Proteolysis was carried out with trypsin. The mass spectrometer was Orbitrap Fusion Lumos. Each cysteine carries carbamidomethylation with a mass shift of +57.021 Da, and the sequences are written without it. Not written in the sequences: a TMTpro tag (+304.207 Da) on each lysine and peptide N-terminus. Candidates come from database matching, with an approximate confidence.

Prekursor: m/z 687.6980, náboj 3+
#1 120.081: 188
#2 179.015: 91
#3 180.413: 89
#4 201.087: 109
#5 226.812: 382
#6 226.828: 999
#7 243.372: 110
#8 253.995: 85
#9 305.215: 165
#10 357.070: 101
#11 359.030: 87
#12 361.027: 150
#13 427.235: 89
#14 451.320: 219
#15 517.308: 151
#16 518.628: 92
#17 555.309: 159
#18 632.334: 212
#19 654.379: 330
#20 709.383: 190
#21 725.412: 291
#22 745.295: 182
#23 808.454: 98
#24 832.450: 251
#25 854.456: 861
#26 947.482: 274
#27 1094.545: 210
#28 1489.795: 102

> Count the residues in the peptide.
Residues: 15.

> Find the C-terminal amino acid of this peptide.
R, that is, arginine.

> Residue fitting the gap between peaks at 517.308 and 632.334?
Difference 115.026, in line with aspartate (D) (residue mass 115.027).

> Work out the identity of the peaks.
120.081 -> imm F, 201.087 -> int AE, 305.215 -> tag ion, 517.308 -> y4, 555.309 -> b2, 632.334 -> y5, 654.379 -> b3, 725.412 -> b4, 832.450 -> y7, 854.456 -> b5, 947.482 -> y8, 1094.545 -> y9

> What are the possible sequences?
YSVAEIFDSIDLTQR
Probability: 0.99

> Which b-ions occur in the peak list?
b2, b3, b4 and b5.

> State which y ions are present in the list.
y4, y5, y7, y8 and y9.

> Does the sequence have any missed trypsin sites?
No, none.

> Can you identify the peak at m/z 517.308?
The annotation at m/z 517.308 is y4, which stands for the last 4 residues (LTQR), charge 1+.